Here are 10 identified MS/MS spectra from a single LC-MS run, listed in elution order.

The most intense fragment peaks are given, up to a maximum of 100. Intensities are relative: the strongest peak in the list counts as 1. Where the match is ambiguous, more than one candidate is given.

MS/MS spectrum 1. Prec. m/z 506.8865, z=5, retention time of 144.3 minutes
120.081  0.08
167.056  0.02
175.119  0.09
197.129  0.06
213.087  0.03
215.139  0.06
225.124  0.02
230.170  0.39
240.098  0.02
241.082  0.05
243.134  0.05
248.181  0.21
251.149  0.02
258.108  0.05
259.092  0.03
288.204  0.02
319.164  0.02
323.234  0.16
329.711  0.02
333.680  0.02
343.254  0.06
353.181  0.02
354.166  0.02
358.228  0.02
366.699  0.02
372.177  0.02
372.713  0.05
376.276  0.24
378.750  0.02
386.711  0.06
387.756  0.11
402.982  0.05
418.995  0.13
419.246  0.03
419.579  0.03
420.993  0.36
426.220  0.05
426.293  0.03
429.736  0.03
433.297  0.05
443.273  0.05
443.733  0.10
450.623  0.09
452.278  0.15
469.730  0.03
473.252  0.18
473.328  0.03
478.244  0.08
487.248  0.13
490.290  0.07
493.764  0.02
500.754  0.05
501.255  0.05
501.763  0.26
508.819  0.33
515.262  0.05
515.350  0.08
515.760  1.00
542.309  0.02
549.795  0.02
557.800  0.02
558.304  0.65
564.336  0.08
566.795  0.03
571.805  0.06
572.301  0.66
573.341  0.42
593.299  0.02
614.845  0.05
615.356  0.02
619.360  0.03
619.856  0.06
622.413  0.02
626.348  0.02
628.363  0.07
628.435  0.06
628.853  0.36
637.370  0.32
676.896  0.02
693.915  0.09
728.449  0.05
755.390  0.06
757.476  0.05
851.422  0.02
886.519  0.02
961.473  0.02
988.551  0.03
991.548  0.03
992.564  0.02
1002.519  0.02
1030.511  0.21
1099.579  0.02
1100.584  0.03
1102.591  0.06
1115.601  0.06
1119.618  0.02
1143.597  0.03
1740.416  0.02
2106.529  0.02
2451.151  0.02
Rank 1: [TMT6plex]-GAREENSGLLQELEELRK[TMT6plex] with an M+1 precursor - firm, 99%
Ions assigned: 376.276: y1; 323.234: y3++; 387.756: y4++; 452.278: y5++; 508.819: y6++; 573.341: y7++; 637.370: y8++; 693.915: y9++; 358.228: b2; 386.711: b5++; 443.733: b6++; 487.248: b7++; 1030.511: b8; 515.760: b8++; 1143.597: b9; 572.301: b9++; 515.350: y2-NH3; 628.435: y3-NH3; 757.476: y4-NH3; 378.750: y4-H2O++; 886.519: y5-NH3; 443.273: y5-H2O++; 564.336: y7-H2O++; 628.363: y8-H2O++; 626.348: b4-NH3; 755.390: b5-NH3; 478.244: b7-H2O++; 1002.519: a8; 1115.601: a9; 215.139: internal EL-CO; 225.124: internal EL-H2O; 240.098: internal QE-H2O; 241.082: internal EE-H2O; 243.134: internal EL; 258.108: internal QE; 259.092: internal EE; 354.166: internal ELE-H2O; 372.177: internal ELE; 230.170: whole tag

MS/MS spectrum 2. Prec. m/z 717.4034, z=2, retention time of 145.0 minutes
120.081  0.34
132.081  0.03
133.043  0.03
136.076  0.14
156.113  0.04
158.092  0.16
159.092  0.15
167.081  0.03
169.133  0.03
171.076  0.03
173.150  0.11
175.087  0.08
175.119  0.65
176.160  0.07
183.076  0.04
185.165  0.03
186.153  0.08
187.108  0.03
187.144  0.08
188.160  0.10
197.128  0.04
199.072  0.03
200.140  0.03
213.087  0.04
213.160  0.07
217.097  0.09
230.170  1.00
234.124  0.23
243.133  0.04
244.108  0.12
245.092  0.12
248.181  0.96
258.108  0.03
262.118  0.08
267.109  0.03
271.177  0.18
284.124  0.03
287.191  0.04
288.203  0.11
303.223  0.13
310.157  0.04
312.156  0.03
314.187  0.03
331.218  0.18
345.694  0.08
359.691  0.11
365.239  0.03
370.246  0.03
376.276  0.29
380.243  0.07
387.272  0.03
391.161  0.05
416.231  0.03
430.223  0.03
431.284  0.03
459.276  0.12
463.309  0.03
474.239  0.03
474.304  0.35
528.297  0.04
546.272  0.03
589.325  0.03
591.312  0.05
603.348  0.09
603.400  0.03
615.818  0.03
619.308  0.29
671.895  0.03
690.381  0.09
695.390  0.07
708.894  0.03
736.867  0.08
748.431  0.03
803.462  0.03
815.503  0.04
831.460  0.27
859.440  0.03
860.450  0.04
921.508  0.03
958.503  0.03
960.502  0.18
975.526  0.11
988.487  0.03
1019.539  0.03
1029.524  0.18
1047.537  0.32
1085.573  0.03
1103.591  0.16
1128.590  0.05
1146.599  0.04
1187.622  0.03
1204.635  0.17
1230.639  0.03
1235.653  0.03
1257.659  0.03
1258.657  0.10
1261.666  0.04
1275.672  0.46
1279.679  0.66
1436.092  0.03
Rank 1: [TMT6plex]-TQC[Carbamidomethyl]VLESVLR - firm, 99%
Ions assigned: 175.119: y1; 288.203: y2; 387.272: y3; 474.304: y4; 603.348: y5; 815.503: y7; 975.526: y8; 1103.591: y9; 331.218: b1; 459.276: b2; 619.308: b3; 831.460: b5; 960.502: b6; 1047.537: b7; 1146.599: b8; 158.092: y1-NH3; 271.177: y2-NH3; 370.246: y3-NH3; 958.503: y8-NH3; 1085.573: y9-H2O; 1029.524: b7-H2O; 1128.590: b8-H2O; 303.223: a1; 431.284: a2; 591.312: a3; 803.462: a5; 1019.539: a7; 708.894: precursor-NH3++; 133.043: C(cam) immonium; 230.170: whole tag

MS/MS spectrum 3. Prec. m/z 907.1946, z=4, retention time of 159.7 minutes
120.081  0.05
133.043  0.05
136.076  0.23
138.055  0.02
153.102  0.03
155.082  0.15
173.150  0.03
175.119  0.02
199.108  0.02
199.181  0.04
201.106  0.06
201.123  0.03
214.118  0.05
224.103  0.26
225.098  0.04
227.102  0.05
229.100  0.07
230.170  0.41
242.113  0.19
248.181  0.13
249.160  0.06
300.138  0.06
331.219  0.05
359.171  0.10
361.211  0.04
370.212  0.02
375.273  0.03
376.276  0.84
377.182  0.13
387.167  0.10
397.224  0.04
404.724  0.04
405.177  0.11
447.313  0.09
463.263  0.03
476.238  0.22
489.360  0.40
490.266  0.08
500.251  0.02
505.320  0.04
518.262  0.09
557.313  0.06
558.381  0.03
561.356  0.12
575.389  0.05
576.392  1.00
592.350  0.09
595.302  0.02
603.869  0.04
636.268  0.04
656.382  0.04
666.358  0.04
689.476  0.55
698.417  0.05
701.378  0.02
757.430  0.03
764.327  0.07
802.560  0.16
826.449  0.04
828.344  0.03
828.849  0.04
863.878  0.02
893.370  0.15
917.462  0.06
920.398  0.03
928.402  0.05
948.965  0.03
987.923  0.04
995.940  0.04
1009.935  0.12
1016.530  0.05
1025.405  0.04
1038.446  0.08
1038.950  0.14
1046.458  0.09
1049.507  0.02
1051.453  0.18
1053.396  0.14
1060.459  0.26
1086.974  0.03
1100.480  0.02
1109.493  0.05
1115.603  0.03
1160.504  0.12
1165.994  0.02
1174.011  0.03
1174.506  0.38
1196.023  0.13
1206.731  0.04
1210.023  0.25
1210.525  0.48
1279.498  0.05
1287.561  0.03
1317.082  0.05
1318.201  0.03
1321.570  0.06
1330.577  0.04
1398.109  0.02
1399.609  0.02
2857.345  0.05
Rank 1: [TMT6plex]-MDC[Carbamidomethyl]QEC[Carbamidomethyl]PEGYRVTYTPMAPGSYLISIK[TMT6plex] with an M+1 precursor - firm, 99%
Ions assigned: 376.276: y1; 489.360: y2; 576.392: y3; 689.476: y4; 802.560: y5; 1206.731: y9; 603.869: y9++; 361.211: b1; 476.238: b2; 636.268: b3; 764.327: b4; 893.370: b5; 1053.396: b6; 1279.498: b8; 828.344: b11++; 928.402: b13++; 1009.935: b14++; 1060.459: b15++; 1174.506: b17++; 1210.023: b18++; 1330.577: b21++; 558.381: y3-H2O; 1051.453: b15-H2O++; 1100.480: b16-NH3++; 1165.994: b17-NH3++; 1321.570: b21-H2O++; 1025.405: a6; 155.082: internal PG; 199.108: internal TP; 201.106: internal PM-CO; 201.123: internal VT; 224.103: internal PGS-H2O; 227.102: internal PE; 229.100: internal PM; 242.113: internal PGS; 300.138: internal PMA; 405.177: internal PGSY; 518.262: internal PGSYL; 133.043: C(cam) immonium; 136.076: Y immonium; 230.170: whole tag; 828.849: b11++ iso1; 1210.525: b18++ iso1

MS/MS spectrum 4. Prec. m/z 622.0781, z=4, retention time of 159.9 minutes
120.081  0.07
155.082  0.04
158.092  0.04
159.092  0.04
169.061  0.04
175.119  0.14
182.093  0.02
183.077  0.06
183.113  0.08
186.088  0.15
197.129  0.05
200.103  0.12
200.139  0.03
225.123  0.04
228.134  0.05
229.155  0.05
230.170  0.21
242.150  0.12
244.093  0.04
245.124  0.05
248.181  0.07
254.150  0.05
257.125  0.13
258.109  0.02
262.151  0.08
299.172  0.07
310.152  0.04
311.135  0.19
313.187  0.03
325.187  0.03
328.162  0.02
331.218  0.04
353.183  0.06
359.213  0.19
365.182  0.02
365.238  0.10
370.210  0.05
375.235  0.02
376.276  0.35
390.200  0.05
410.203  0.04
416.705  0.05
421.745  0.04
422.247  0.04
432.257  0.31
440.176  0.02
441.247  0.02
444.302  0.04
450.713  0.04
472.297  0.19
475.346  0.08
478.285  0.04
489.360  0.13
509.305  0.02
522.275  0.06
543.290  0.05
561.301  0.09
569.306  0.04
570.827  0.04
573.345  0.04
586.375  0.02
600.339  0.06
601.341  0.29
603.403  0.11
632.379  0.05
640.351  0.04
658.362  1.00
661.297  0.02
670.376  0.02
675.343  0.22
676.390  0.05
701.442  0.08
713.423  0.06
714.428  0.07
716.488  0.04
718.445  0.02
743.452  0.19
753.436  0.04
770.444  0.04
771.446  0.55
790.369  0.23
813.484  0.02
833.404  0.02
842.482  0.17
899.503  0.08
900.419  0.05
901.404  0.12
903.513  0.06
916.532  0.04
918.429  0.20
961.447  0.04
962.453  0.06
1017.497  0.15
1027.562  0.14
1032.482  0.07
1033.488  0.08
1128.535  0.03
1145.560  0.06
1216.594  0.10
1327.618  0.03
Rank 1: [TMT6plex]-ELEGLAGQLQAQVQDNEGLSR with an M+1 precursor - firm, 99%
Ions assigned: 175.119: y1; 262.151: y2; 375.235: y3; 432.257: y4; 561.301: y5; 675.343: y6; 790.369: y7; 918.429: y8; 1017.497: y9; 1145.560: y10; 1216.594: y11; 359.213: b1; 472.297: b2; 601.341: b3; 658.362: b4; 771.446: b5; 842.482: b6; 899.503: b7; 1027.562: b8; 158.092: y1-NH3; 245.124: y2-NH3; 543.290: y5-H2O; 900.419: y8-H2O; 901.404: y8-NH3; 450.713: y8-H2O++; 1128.535: y10-NH3; 1327.618: y12-NH3; 640.351: b4-H2O; 753.436: b5-H2O; 331.218: a1; 444.302: a2; 573.345: a3; 743.452: a5; 186.088: internal GQ; 200.103: internal QA; 200.139: internal QV-CO; 228.134: internal QV; 242.150: internal QL; 244.093: internal QD; 257.125: internal AGQ; 299.172: internal GQL; 313.187: internal LQA; 328.162: internal QAQ; 370.210: internal QLQ; 441.247: internal QLQA; 230.170: whole tag

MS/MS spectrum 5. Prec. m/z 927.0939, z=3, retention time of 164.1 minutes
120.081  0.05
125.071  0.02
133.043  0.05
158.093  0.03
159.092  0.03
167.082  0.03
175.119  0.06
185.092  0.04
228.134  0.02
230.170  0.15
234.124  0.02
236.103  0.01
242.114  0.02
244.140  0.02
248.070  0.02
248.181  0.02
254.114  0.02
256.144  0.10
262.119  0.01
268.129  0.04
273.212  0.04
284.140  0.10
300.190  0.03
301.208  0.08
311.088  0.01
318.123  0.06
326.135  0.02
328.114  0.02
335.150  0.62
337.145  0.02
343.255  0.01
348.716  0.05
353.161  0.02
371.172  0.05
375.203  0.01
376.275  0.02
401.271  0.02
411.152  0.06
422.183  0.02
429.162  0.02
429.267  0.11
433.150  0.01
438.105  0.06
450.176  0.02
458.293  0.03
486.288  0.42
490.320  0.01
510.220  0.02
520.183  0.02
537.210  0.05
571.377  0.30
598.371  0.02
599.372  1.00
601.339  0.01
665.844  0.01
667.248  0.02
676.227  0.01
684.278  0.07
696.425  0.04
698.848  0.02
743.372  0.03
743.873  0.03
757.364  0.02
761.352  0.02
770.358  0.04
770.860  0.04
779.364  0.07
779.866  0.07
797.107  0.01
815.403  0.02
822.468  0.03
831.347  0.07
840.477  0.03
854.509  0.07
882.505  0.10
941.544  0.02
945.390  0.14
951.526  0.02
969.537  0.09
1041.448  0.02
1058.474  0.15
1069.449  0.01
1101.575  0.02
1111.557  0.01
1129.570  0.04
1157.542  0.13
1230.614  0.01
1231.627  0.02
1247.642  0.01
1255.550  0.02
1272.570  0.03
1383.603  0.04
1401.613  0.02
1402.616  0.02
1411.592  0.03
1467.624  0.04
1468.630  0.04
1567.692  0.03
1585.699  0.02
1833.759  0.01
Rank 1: [TMT6plex]-AQGLPWSC[Carbamidomethyl]TM[Oxidation]EDVLNFFSDC[Carbamidomethyl]R with an M+1 precursor - firm, 99%
Ions assigned: 175.119: y1; 335.150: y2; 450.176: y3; 537.210: y4; 684.278: y5; 831.347: y6; 945.390: y7; 1058.474: y8; 1157.542: y9; 1272.570: y10; 1401.613: y11; 301.208: b1; 429.267: b2; 486.288: b3; 599.372: b4; 696.425: b5; 882.505: b6; 969.537: b7; 1129.570: b8; 1230.614: b9; 158.093: y1-NH3; 318.123: y2-NH3; 433.150: y3-NH3; 520.183: y4-NH3; 667.248: y5-NH3; 1041.448: y8-NH3; 1255.550: y10-NH3; 1383.603: y11-H2O; 1585.699: y13-CH4SO; 951.526: b7-H2O; 1111.557: b8-H2O; 273.212: a1; 401.271: a2; 458.293: a3; 571.377: a4; 854.509: a6; 941.544: a7; 1101.575: a8; 228.134: internal LN; 234.124: internal NF-CO; 248.070: internal SC[Carbamidomethyl]; 256.144: internal PW-CO; 262.119: internal NF; 284.140: internal PW; 353.161: internal PWS-H2O; 371.172: internal PWS; 375.203: internal LNF; 120.081: F immonium; 133.043: C(cam) immonium; 159.092: W immonium; 230.170: whole tag; 1231.627: b9 iso1; 1402.616: y11 iso1

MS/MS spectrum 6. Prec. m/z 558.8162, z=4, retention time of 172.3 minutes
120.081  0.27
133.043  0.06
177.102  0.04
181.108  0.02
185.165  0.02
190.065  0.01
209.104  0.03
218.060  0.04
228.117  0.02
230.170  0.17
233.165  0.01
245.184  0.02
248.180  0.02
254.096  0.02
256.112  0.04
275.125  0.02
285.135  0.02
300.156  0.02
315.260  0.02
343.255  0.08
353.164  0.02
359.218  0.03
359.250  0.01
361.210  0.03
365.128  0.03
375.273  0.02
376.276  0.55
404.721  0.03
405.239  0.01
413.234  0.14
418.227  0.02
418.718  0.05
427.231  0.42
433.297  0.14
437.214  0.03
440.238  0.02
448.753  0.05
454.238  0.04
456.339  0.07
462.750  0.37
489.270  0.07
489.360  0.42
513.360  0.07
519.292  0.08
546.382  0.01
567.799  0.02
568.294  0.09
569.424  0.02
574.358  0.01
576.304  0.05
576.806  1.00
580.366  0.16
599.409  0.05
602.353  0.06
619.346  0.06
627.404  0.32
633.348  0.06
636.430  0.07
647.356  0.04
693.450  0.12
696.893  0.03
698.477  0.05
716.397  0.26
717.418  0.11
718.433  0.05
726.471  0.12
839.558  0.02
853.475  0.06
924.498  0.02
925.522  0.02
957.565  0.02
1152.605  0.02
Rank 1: [TMT6plex]-MQINHAIDIIC[Carbamidomethyl]GFLK[TMT6plex] with an M+1 precursor - firm, 99%
Ions assigned: 376.276: y1; 489.360: y2; 245.184: y2++; 636.430: y3; 693.450: y4; 853.475: y5; 361.210: b1; 489.270: b2; 602.353: b3; 716.397: b4; 427.231: b5++; 924.498: b6; 462.750: b6++; 519.292: b7++; 1152.605: b8; 576.806: b8++; 633.348: b9++; 359.250: y1-NH3; 418.227: b5-H2O++; 418.718: b5-NH3++; 454.238: b6-NH3++; 567.799: b8-H2O++; 568.294: b8-NH3++; 574.358: a3; 181.108: internal HA-CO; 190.065: internal C[Carbamidomethyl]G-CO; 209.104: internal HA; 218.060: internal C[Carbamidomethyl]G; 300.156: internal AID; 365.128: internal C[Carbamidomethyl]GF; 437.214: internal HAID; 120.081: F immonium; 133.043: C(cam) immonium; 230.170: whole tag

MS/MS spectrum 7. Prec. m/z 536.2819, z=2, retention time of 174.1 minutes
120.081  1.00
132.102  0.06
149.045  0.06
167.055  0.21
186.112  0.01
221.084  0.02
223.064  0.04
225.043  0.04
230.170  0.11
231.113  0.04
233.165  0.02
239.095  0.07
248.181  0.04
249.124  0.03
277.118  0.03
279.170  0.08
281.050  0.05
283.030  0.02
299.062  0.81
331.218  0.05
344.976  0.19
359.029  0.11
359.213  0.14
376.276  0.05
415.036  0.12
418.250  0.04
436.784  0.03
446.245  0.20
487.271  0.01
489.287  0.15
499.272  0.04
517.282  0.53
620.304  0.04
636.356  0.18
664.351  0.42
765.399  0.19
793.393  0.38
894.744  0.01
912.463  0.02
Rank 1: [TMT6plex]-ESAFEFL - firm, 99%
Ions assigned: 132.102: y1; 279.170: y2; 359.213: b1; 446.245: b2; 517.282: b3; 664.351: b4; 793.393: b5; 499.272: b3-H2O; 331.218: a1; 418.250: a2; 489.287: a3; 636.356: a4; 765.399: a5; 249.124: internal FE-CO; 277.118: internal FE; 120.081: F immonium; 230.170: whole tag

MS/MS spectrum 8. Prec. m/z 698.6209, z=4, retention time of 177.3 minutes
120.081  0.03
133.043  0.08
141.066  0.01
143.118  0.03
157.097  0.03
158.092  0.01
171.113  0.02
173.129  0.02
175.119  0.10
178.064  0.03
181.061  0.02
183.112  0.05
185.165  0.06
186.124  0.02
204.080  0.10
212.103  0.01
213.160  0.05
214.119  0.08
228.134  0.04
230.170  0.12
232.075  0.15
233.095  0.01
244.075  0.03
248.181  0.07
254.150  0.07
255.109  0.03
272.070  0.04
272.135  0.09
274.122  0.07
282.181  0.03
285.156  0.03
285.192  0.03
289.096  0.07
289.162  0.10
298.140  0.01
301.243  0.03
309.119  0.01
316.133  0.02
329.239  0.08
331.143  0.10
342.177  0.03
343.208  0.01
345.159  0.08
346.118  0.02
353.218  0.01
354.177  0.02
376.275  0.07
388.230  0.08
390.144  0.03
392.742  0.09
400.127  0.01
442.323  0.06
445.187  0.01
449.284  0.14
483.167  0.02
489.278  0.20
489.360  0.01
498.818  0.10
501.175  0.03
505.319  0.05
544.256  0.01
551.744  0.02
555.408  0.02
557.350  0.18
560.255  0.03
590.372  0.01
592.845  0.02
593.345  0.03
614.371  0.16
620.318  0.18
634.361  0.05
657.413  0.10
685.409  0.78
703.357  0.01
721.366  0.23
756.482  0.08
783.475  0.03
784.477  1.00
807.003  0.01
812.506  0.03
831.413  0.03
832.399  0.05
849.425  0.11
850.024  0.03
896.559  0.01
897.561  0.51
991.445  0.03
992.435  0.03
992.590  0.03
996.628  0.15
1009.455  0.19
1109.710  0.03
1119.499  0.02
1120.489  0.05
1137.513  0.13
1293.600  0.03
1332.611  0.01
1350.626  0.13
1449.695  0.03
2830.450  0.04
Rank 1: [TMT6plex]-VLDGAVLVLC[Carbamidomethyl]AVGGVQC[Carbamidomethyl]QTMTVNR with an M+2 precursor - firm, 99%
Ions assigned: 175.119: y1; 289.162: y2; 388.230: y3; 489.278: y4; 620.318: y5; 721.366: y6; 849.425: y7; 1009.455: y8; 1137.513: y9; 1293.600: y11; 1350.626: y12; 1449.695: y13; 329.239: b1; 442.323: b2; 557.350: b3; 614.371: b4; 685.409: b5; 784.477: b6; 897.561: b7; 996.628: b8; 1109.710: b9; 158.092: y1-NH3; 272.135: y2-NH3; 703.357: y6-H2O; 831.413: y7-H2O; 832.399: y7-NH3; 991.445: y8-H2O; 992.435: y8-NH3; 1119.499: y9-H2O; 1120.489: y9-NH3; 560.255: y9-H2O++; 1332.611: y12-H2O; 301.243: a1; 657.413: a5; 756.482: a6; 143.118: internal AV-CO; 157.097: internal VG; 171.113: internal AV; 185.165: internal VL-CO; 186.124: internal VN-CO; 204.080: internal C[Carbamidomethyl]A-CO; 213.160: internal VL; 214.119: internal VN; 228.134: internal VQ; 232.075: internal C[Carbamidomethyl]A; 233.095: internal TM; 274.122: internal LC[Carbamidomethyl]; 285.156: internal GVQ; 289.096: internal QC[Carbamidomethyl]; 331.143: internal C[Carbamidomethyl]AV; 342.177: internal GGVQ; 345.159: internal LC[Carbamidomethyl]A; 390.144: internal C[Carbamidomethyl]QT; 445.187: internal GVQC[Carbamidomethyl]; 133.043: C(cam) immonium; 230.170: whole tag

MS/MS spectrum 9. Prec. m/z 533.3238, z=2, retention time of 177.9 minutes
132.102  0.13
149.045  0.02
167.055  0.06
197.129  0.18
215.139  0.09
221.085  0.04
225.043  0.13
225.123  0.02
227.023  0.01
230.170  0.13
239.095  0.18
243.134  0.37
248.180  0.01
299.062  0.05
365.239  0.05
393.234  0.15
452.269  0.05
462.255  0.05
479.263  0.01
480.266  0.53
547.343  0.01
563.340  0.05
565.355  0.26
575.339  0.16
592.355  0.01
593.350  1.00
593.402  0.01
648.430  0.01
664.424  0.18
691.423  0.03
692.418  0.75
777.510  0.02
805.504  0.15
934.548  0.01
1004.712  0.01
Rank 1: [TMT6plex]-YSLVLEL - firm, 99%
Ions assigned: 132.102: y1; 393.234: b1; 480.266: b2; 593.350: b3; 692.418: b4; 805.504: b5; 934.548: b6; 243.134: y2-H2O; 462.255: b2-H2O; 575.339: b3-H2O; 365.239: a1; 452.269: a2; 565.355: a3; 664.424: a4; 777.510: a5; 230.170: whole tag

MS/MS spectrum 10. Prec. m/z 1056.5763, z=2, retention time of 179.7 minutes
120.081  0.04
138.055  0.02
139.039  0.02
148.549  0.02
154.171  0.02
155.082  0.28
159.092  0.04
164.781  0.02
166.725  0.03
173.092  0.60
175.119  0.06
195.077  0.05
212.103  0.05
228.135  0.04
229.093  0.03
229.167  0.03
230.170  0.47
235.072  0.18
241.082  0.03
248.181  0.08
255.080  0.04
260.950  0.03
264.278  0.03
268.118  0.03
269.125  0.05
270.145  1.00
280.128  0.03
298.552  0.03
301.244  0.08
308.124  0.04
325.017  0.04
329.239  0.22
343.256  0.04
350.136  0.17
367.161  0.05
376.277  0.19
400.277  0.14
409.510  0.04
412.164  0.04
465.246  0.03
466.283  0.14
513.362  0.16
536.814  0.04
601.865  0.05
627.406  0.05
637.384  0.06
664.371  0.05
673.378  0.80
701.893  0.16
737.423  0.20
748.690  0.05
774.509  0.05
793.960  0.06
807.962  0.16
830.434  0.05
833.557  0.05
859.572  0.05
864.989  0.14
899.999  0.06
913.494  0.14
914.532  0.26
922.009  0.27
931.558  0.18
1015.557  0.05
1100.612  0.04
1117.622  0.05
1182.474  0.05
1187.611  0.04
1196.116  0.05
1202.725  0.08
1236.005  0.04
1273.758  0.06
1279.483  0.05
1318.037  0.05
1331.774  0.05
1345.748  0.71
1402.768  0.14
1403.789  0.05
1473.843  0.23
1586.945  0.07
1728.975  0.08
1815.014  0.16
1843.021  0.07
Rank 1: [TMT6plex]-VALFRDWIDGVLNNPGP - firm, 99%
Ions assigned: 173.092: y2; 270.145: y3; 329.239: b1; 400.277: b2; 513.362: b3; 931.558: b6; 1345.748: b9; 673.378: b9++; 1402.768: b10; 701.893: b10++; 807.962: b12++; 1728.975: b13; 864.989: b13++; 1843.021: b14; 922.009: b14++; 155.082: y2-H2O; 367.161: y4-NH3; 914.532: b6-NH3; 1100.612: b7-NH3; 664.371: b9-H2O++; 913.494: b14-NH3++; 301.244: a1; 1815.014: a14; 212.103: internal NP; 228.135: internal LN; 229.093: internal NN; 269.125: internal NPG; 120.081: F immonium; 159.092: W immonium; 230.170: whole tag

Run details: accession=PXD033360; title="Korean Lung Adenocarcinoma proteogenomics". The sample derives from Homo sapiens. Sample conditions: material: lung tissue; clinical group: never-smoker lung adenocarcinoma without EGFR or ALK alteration; extract: tryptic peptides, high-pH reversed-phase fraction, global proteome; fraction: 5. The proteins had been digested by trypsin. Fragmentation was carried out by HCD, with Q Exactive as the instrument.